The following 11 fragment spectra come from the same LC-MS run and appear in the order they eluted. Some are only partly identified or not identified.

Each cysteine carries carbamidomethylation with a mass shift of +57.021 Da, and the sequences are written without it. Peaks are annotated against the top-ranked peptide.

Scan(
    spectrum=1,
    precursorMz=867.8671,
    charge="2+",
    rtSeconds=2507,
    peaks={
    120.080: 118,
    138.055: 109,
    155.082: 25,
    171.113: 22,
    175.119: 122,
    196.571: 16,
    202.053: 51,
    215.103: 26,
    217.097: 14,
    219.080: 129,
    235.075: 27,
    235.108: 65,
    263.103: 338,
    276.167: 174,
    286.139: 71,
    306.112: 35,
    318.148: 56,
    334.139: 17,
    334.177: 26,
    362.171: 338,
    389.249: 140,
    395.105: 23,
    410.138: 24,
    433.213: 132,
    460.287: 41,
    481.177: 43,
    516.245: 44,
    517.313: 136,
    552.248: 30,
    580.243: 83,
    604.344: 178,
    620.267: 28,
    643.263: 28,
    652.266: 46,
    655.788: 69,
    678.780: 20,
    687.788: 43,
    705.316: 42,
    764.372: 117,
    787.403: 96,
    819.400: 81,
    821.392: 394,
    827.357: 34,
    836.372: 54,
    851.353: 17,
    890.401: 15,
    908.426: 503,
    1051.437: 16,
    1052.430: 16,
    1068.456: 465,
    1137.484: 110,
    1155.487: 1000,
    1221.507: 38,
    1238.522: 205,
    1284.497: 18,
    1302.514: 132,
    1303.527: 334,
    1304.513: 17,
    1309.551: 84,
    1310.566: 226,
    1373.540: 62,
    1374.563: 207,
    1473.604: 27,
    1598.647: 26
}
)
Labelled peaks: 1155.487 y11, 908.426 y9, 1068.456 y10, 821.392 y8, 362.171 b3, 263.103 b2, 1238.522 y12-CH4SO, 604.344 y6, 276.167 y2, 389.249 y3, 517.313 y5, 1302.514 y12, 433.213 b4, 219.080 AM[Oxidation] internal, 175.119 y1, 120.080 imm(F), 764.372 y7, 1137.484 y11-H2O, 580.243 b5, 286.139 DVA internal, 235.108 a2, 318.148 VAM[Oxidation] internal, 516.245 b5-CH4SO, 460.287 y4, 306.112 AM[Oxidation]S internal, 552.248 a5, 235.075 M[Oxidation]S internal, 215.103 DV internal, 334.177 a3, 395.105 M[Oxidation]SC internal, 171.113 VA internal, 1051.437 y10-NH3
Suggested sequence: FDVAM[Oxidation]SCSGCSGALTR
Assignment confidence: almost certain

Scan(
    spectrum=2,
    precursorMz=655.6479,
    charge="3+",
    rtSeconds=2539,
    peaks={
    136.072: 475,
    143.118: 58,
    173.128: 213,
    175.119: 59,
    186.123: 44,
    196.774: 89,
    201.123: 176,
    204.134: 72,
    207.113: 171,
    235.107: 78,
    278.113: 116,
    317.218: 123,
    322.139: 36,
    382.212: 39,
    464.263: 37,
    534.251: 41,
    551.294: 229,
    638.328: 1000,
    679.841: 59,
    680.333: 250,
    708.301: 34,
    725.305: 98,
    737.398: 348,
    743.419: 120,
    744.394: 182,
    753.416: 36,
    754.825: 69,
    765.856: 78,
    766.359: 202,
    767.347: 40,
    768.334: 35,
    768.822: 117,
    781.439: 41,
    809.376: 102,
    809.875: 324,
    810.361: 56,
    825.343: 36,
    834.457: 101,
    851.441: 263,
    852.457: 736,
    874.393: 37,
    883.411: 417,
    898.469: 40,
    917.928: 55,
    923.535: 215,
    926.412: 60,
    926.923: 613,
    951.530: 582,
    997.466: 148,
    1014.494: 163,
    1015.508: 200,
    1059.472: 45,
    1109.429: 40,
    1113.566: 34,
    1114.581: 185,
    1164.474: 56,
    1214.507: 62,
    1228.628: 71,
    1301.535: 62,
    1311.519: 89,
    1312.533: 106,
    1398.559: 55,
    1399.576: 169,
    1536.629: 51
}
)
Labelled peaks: 173.128 a2, 201.123 b2, 317.218 y3, 743.419 y7, 809.376 y15^2+, 765.856 y14^2+, 204.134 y2, 926.412 y17^2+, 679.841 y12^2+, 186.123 y2-H2O, 874.393 y16-NH3^2+
Suggested sequence: ISFSGDCRPSDAFAHIGK
Assignment confidence: highly likely

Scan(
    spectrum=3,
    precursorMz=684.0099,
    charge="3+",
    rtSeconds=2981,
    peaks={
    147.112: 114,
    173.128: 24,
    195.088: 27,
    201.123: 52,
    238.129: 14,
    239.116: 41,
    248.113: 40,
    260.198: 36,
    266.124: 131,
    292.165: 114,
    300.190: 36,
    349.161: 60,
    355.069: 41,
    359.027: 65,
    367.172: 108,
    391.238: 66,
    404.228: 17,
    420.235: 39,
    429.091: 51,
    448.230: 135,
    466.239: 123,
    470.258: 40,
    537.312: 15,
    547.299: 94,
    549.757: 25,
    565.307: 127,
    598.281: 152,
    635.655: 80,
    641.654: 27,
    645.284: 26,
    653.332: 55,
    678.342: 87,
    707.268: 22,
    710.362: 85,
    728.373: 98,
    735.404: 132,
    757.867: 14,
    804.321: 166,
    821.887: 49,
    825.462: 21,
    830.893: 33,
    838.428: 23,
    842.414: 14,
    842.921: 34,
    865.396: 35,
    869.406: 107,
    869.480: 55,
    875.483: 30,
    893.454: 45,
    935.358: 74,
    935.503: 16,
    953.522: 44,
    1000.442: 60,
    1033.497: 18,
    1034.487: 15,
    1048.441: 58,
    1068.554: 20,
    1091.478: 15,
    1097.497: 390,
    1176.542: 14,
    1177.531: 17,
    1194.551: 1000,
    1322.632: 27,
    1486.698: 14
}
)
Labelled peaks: 1194.551 y10, 1097.497 y9, 448.230 b5-H2O, 266.124 b3, 565.307 b6, 466.239 b5, 292.165 YK internal, 147.112 y1, 367.172 b4, 869.406 y7, 728.373 b7, 547.299 b6-H2O, 678.342 parent-NH3^3+, 710.362 b7-H2O, 391.238 y3, 349.161 b4-H2O, 1000.442 y8, 653.332 y5, 201.123 TV internal, 821.887 b15-NH3^2+, 953.522 b9, 248.113 b3-H2O, 260.198 y2, 300.190 TVV internal, 1322.632 y11, 195.088 GH internal, 173.128 TV-CO internal, 707.268 PMSEFD internal, 1177.531 y10-NH3, 935.503 b9-H2O, 537.312 a6, 238.129 a3, 1176.542 y10-H2O
Suggested sequence: AGHTVVYKPPMSEFDMLK
Assignment confidence: almost certain

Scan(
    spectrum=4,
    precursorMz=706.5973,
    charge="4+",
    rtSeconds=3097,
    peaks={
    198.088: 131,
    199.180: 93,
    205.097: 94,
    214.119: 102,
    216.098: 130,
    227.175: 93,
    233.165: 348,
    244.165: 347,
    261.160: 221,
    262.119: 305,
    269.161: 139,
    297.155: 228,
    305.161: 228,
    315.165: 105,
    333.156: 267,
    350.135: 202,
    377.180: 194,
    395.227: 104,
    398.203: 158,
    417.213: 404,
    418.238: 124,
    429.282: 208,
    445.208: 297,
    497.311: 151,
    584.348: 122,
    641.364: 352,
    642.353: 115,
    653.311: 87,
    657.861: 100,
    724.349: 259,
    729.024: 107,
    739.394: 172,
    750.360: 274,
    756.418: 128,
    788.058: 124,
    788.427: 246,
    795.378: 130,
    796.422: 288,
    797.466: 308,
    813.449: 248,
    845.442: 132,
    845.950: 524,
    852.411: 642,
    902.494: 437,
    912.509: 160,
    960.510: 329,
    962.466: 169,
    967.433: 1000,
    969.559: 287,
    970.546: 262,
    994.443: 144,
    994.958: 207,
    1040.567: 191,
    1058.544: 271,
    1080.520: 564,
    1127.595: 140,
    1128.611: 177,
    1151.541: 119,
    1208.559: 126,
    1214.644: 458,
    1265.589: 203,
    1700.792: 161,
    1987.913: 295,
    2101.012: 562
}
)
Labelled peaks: 2101.012 y19, 641.364 y6, 244.165 y2, 445.208 b4-H2O, 1987.913 y18, 788.427 y7, 429.282 y4, 350.135 b3, 962.466 y18-CH4SO^2+, 1700.792 y15, 398.203 y10^3+, 994.443 y18^2+
Suggested sequence: EGYILFITADHGNAEEM[Oxidation]KFPDGKPK
Assignment confidence: highly likely
Apparently also in the isolation window: FGGALDGAAEEFTK, 2+, precursor 706.84. Ions: 205.097 b2, 262.119 b3, 333.156 b4, 395.227 y3, 653.311 y5, 724.349 y6, 852.411 y8, 967.433 y9, 1080.520 y10

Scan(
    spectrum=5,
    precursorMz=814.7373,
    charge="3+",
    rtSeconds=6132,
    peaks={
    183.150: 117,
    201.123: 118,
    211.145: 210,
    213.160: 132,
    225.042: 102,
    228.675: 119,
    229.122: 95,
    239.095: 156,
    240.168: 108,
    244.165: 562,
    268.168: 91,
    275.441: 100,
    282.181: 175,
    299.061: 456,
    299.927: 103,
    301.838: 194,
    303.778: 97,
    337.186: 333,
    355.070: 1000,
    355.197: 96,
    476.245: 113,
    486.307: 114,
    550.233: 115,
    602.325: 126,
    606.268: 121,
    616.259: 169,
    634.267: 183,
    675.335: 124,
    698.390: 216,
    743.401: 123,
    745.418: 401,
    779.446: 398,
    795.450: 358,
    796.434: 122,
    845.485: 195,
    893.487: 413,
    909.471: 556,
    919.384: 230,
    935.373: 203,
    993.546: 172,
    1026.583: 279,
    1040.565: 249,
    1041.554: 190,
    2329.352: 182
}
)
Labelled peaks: 244.165 y2, 893.487 y9, 745.418 y15-H2O^2+, 779.446 y7, 1040.565 y10, 935.373 b10, 634.267 b7, 616.259 b7-H2O, 606.268 a7, 355.197 PGIS internal
Suggested sequence: MSGGMGLPGM[Oxidation]PGISLFGGPPPMLPK
Assignment confidence: more likely than not
Other contenders: MSGGMGLPGMPGISLFGGPPPM[Oxidation]LPK - less likely

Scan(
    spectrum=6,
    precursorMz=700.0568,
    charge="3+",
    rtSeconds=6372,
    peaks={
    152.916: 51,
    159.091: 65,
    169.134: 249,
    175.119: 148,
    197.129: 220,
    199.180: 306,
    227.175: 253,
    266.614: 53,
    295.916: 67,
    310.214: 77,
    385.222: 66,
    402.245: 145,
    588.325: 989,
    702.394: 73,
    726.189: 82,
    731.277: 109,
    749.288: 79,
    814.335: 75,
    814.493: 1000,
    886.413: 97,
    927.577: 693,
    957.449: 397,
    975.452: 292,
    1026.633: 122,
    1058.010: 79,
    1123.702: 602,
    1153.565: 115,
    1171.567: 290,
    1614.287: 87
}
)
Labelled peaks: 814.493 y6, 588.325 y4, 927.577 y7, 1123.702 y9, 957.449 b10-H2O, 199.180 a2, 975.452 b10, 1171.567 b12, 227.175 b2, 169.134 PV-CO internal, 197.129 PV internal, 175.119 y1, 402.245 y3, 1026.633 y8, 1153.565 b12-H2O, 886.413 b9-H2O, 310.214 b3-H2O, 385.222 y3-NH3, 159.091 imm(W)
Suggested sequence: LLTGTSDDTAPVILLWNLR
Assignment confidence: highly likely

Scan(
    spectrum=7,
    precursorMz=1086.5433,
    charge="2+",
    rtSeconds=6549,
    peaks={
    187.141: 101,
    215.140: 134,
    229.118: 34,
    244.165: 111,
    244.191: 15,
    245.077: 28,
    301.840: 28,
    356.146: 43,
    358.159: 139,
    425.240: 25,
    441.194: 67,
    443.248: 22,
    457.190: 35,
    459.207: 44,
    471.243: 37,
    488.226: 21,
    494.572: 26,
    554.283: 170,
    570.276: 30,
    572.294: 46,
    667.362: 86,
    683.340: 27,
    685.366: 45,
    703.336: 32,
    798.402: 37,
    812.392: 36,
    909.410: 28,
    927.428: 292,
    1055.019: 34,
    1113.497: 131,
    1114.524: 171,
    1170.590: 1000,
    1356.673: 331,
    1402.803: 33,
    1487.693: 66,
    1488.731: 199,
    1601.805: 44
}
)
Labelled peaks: 1170.590 y10, 1356.673 y11, 554.283 b5-H2O, 358.159 IDE internal, 215.140 b2, 244.165 y2, 187.141 a2, 667.362 b6-H2O, 1487.693 y12, 572.294 b5, 685.366 b6, 356.146 PEE internal, 471.243 LIDE internal, 798.402 b7-H2O, 457.190 PEET internal, 229.118 ID internal, 570.276 PEETL internal, 245.077 DE internal, 425.240 b4-H2O, 443.248 b4, 488.226 y4
Suggested sequence: TLIDELMWPEETLLEDPK
Assignment confidence: highly likely

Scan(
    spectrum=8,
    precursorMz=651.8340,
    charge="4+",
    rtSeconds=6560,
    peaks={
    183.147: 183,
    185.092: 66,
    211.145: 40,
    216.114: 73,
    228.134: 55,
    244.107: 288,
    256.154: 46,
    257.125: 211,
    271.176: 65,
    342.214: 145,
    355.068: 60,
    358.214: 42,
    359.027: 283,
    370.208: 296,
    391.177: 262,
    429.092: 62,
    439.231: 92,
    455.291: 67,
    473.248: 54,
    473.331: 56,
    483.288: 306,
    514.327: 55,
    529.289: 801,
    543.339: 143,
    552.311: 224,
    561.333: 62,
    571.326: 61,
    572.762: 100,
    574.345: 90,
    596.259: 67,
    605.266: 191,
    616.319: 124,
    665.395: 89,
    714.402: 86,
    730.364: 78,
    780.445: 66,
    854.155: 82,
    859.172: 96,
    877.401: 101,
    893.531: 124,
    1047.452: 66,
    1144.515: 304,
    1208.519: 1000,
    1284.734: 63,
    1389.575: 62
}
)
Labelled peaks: 1208.519 y10, 529.289 y4, 483.288 b6, 1144.515 y10-CH4SO, 370.208 b5, 244.107 GW internal, 391.177 FGW internal, 257.125 GGAA internal, 342.214 a5, 616.319 y5, 877.401 y7, 665.395 b8-H2O, 730.364 y6, 216.114 GW-CO internal, 596.259 y10-NH3^2+, 185.092 SP internal, 228.134 b3, 358.214 PIF internal, 211.145 PI internal
Suggested sequence: LGGAAILSPIFGWLPSM[Oxidation]M[Oxidation]NSPAWR
Assignment confidence: highly likely

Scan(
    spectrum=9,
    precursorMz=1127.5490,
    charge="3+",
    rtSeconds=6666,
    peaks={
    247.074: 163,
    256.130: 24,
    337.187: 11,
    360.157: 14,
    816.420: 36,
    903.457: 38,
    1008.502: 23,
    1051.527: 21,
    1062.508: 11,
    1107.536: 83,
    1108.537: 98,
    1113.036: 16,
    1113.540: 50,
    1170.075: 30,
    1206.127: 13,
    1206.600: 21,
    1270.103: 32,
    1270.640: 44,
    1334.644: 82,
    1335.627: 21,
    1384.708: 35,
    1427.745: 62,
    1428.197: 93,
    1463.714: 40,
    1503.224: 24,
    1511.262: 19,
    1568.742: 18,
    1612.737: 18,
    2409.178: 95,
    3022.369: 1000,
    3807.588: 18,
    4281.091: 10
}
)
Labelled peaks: 247.074 b2, 1108.537 y10 13C, 2409.178 y22, 1107.536 y10, 903.457 y8, 816.420 y7, 256.130 PAS internal, 1206.600 y11, 1511.262 y28^2+, 1113.036 y20^2+, 360.157 b3, 1062.508 y19^2+
Suggested sequence: DMLPASVEEALTALRGDEEFVGFSGQEVVER
Assignment confidence: highly likely

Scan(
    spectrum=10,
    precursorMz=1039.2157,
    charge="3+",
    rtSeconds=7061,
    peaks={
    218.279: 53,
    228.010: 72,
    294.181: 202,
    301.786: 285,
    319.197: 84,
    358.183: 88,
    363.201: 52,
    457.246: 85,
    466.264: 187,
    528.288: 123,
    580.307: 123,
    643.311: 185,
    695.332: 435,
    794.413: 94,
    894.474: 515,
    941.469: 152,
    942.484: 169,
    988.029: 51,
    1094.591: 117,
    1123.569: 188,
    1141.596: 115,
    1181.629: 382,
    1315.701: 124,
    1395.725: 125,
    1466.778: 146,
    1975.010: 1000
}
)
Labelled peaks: 1975.010 y19, 894.474 y8, 1181.629 y11, 294.181 PPV internal, 1123.569 b12-H2O, 466.264 y4, 643.311 PIM[Oxidation]VAD internal, 942.484 b9, 1466.778 y14, 1395.725 y13, 580.307 PPVSQA internal, 1094.591 y10, 1141.596 b12, 457.246 VPIM[Oxidation] internal, 319.197 y3, 988.029 y19^2+
Suggested sequence: TVPIM[Oxidation]VADVGAAPPVSQADVSSILDTVFTAK
Assignment confidence: highly likely

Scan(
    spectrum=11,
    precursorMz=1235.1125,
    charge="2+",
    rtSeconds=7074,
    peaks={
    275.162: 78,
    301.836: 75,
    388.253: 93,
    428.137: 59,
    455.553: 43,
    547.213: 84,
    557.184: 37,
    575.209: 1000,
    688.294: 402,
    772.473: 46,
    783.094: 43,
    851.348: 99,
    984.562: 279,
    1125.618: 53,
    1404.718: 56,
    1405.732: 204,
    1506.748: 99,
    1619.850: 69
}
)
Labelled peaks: 575.209 b5, 688.294 b6, 984.562 y9, 851.348 b7, 388.253 y3, 547.213 a5, 428.137 b4, 1404.718 y13, 772.473 y7, 557.184 b5-H2O
Suggested sequence: [Gln->pyro-Glu]-QDSNFLYLTGFSEPDSLAIIQK
Assignment confidence: highly likely

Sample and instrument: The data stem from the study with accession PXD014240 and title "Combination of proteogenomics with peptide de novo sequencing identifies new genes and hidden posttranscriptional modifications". Species: Sordaria macrospora. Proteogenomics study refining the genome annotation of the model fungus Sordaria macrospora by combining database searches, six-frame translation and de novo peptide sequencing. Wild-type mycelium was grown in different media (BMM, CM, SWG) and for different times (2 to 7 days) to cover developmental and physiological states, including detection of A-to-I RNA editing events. Sample conditions: strain: R19027 (wild type); genotype: wild type; genome: PRJNA391581; material: mycelium; time: 7 days; medium: BMM liquid medium; method: trypsin digestion, pH 8. Protein digestion was performed with trypsin.